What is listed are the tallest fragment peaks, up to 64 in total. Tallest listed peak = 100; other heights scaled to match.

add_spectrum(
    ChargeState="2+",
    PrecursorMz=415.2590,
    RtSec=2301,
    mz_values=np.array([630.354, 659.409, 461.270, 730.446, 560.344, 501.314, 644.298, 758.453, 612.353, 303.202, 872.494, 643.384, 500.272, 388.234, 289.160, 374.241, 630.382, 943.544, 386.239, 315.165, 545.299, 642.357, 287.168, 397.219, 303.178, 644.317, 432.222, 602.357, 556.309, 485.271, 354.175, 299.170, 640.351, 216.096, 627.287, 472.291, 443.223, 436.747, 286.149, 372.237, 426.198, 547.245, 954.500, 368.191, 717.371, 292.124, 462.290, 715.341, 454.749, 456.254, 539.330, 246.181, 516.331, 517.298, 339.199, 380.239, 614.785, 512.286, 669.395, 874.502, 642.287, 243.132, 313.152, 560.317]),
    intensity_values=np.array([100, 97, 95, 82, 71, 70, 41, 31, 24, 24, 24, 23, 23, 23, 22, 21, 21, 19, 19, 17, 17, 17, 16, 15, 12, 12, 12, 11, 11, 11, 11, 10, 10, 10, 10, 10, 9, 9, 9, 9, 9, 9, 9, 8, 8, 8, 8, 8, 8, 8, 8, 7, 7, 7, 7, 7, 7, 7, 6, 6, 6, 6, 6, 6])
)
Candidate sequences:
1) VAVVSAGVK (very high, 99%)
Mods: none | Elemental formula: C37H68N10O11 | Monoisotopic mass: 828.5069 Da | Bond coverage: 7 of 8 | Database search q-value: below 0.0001 | From protein: Pseudouridine-metabolizing bifunctional protein C1861.05 (SPBC1861.05, Q9USY1) | Organism: Schizosaccharomyces pombe
Explained peaks:
246.181  y2 +VK
303.202  y3 +G
374.241  y4 +A
461.270  y5 +S
560.344  y6 +V
659.409  y7 +V
730.446  y8 +A
216.096  internal-SAG
315.165  internal-VSAG
Further peaks fit a co-eluting peptide: SVLANKEIVNR, charge 3, m/z 414.91; its peaks: y2 289.160, b5 485.271, y4 501.314, y5 630.354, y6 758.453, y7 872.494

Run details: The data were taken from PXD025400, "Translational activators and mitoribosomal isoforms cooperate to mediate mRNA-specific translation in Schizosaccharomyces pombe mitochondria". The biological source of the sample is Schizosaccharomyces pombe 927. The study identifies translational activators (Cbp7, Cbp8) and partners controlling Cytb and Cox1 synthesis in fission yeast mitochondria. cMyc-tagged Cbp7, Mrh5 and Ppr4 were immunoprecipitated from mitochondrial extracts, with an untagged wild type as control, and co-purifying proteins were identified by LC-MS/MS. Recorded for this sample: material: mitochondria; extract: anti-cMyc immunoprecipitate. Peptides were produced with trypsin as the protease. The spectra were recorded on timsTOF Pro.